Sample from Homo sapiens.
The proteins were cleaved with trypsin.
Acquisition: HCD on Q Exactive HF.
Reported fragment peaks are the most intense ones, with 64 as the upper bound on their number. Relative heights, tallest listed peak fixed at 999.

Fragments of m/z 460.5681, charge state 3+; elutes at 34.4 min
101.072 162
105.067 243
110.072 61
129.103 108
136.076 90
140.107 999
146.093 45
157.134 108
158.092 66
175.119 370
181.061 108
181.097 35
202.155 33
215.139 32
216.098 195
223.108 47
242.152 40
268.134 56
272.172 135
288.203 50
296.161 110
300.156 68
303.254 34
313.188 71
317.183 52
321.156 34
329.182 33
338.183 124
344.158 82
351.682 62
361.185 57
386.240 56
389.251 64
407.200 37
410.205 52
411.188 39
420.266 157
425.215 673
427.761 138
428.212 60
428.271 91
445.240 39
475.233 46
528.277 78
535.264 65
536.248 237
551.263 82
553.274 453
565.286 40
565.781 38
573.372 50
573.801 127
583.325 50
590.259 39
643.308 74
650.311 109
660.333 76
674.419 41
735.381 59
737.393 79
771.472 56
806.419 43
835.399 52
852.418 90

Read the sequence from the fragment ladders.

A neutral mass of 1378.682 Da follows from the precursor at m/z 460.5681 with charge 3+.

The y series is read from the C-terminus and starts from water plus a proton (19.018):
y1 175.119: +156.101 = R
y2 338.183: +163.064 = Y
y3 425.215: +87.032 = S
y4 553.274: +128.059 = Q
y? 737.393: +184.119 = tentatively A + L/I, order unknown
y? 852.418: +115.025 = D
Step from the last y ion to MH+: 527.27 = unidentified residues

We read the b series from the N-terminus, starting from a proton (1.007):
b2 216.098: +215.091 = tentatively N + T, or Q + S, order unknown
b3 344.158: +128.060 = Q
b? 528.277: +184.119 = tentatively A + L/I, order unknown
b? 643.308: +115.031 = D

So far the sequence reads <215.091>Q<184.119>D<184.119>QSYR, with masses in place of the unread parts.

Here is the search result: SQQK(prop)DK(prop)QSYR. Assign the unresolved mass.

215.091: SQ, 215.091 by calculation
184.119: K(prop), 184.121 by calculation
184.119: K(prop), 184.121 by calculation
Peptide mass: 1378.684 Da (calculated).

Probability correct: 0.90
Peak labels: 101.07 [Imm-Q], 136.08 [Imm-Y], 158.09 [y1-NH3], 175.12 [y1], 216.10 [b2], 268.13 [y4-H2O++], 300.16 [internal K(prop)D], 313.19 [internal QK(prop)], 321.16 [y2-NH3], 338.18 [y2], 344.16 [b3], 407.20 [y3-H2O], 425.22 [y3], 428.21 [internal QK(prop)D], 528.28 [b4], 535.26 [y4-H2O], 536.25 [y4-NH3], 553.27 [y4], 573.80 [y8-H2O++], 643.31 [b5], 737.39 [y5], 835.40 [y6-NH3], 852.42 [y6]